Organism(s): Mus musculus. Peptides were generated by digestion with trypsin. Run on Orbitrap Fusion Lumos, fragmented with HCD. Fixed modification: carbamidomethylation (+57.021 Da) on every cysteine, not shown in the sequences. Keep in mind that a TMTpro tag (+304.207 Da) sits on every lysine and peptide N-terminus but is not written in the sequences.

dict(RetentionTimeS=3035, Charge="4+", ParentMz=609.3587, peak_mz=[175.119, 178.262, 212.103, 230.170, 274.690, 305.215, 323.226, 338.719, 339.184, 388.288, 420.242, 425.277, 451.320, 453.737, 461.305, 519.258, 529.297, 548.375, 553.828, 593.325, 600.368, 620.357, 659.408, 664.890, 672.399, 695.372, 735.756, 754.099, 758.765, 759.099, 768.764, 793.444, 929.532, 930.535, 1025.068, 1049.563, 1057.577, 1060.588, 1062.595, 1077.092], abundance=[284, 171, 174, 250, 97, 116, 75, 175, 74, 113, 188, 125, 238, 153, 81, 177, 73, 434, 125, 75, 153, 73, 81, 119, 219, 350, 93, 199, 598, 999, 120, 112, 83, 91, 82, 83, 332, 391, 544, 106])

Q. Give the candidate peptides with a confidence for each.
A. DLSFKEQELKER
Chance of being right: 99%

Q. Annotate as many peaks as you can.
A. {"175.12": "y1", "305.22": "tag ion", "420.24": "b1", "425.28": "y4^2", "553.83": "y6^2", "600.37": "b5^2", "620.36": "b3", "664.89": "b6^2", "672.40": "y11^3", "754.10": "b11^3", "793.44": "b8^2"}

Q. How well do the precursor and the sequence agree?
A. Compared with the calculated m/z (609.3585), the error amounts to +0.3 ppm.